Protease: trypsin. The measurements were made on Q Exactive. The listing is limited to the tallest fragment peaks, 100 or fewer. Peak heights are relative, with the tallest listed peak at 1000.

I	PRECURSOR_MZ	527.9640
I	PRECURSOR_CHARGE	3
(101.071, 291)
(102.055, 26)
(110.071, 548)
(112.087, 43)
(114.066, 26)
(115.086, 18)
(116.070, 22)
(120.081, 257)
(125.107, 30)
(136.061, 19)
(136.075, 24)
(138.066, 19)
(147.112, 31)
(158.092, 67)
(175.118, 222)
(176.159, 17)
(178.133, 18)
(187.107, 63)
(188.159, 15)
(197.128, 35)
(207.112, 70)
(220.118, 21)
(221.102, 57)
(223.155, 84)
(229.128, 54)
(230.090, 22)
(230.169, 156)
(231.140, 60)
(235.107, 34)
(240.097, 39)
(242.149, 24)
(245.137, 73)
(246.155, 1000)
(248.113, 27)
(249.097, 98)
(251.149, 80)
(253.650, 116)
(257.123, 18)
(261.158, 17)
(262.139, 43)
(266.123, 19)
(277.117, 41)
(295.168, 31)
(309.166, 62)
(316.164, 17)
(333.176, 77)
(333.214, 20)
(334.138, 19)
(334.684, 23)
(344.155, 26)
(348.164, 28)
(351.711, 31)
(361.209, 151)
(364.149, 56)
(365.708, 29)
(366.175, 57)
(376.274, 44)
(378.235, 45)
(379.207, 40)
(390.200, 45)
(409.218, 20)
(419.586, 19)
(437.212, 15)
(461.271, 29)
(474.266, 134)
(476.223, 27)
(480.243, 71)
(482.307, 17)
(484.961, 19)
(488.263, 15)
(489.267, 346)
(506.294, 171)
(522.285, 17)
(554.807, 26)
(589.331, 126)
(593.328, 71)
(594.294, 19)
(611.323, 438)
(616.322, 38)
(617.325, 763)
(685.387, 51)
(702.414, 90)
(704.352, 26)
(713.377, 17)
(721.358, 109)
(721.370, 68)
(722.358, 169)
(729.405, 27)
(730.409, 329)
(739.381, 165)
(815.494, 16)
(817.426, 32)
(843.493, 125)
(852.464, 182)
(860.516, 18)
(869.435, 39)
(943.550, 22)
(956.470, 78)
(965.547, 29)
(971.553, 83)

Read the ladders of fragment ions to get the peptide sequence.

A precursor at m/z 527.9640 with charge 3+ means a neutral mass of 1580.870 Da.

From a start of water plus a proton (19.018), the y ions read from the C-terminal end:
y1 175.118: +156.100 = R
y2 246.155: +71.037 = A
y4 474.266: +228.111 = possibly D + L/I, or E + V, or M + P
y5 611.323: +137.057 = H
y6 739.381: +128.058 = Q
y7 852.464: +113.083 = L/I
y8 965.547: +113.083 = L/I
How far from the last y ion to MH+? 616.33 = a gap that this step does not resolve

b ions, from the N-terminus, starting at a proton (1.007):
b1 361.209: +360.202 = M with the terminal +229.16
b2 489.267: +128.058 = Q
b3 617.325: +128.058 = Q
b4 730.409: +113.084 = L/I
b5 843.493: +113.084 = L/I
b6 971.553: +128.060 = Q

Partial sequence: (tmt)-MQQLLQH[228.111 Da]AR. Each L may be isoleucine.

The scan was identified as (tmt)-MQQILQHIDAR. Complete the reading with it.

ID accounts for the 228.111 gap (calc. 228.111).
Calculated mass 1580.866 Da; observed 1580.870 Da.

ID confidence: near certain, 99%
Fragment matches: 175.118 y1, 246.155 y2, 474.266 y4, 611.323 y5, 739.381 y6, 852.464 y7, 965.547 y8, 361.209 b1, 489.267 b2, 617.325 b3, 730.409 b4, 843.493 b5, 971.553 b6, 554.807 b7++, 158.092 y1-NH3, 229.128 y2-NH3, 344.155 y3-NH3, 594.294 y5-NH3, 721.370 y6-H2O, 722.358 y6-NH3, 713.377 b4-NH3, 333.214 a1, 461.271 a2, 589.331 a3, 702.414 a4, 815.494 a5, 943.550 a6, 522.285 parent-NH3+++, 223.155 internal HI-CO, 242.149 internal QI, 251.149 internal HI, 257.123 internal QQ, 266.123 internal QH, 366.175 internal HID, 379.207 internal LQH, 437.212 internal HIDA, 101.071 Imm-Q, 110.071 Imm-H, 112.087 Imm-R-NH3, 230.169 cleaved tag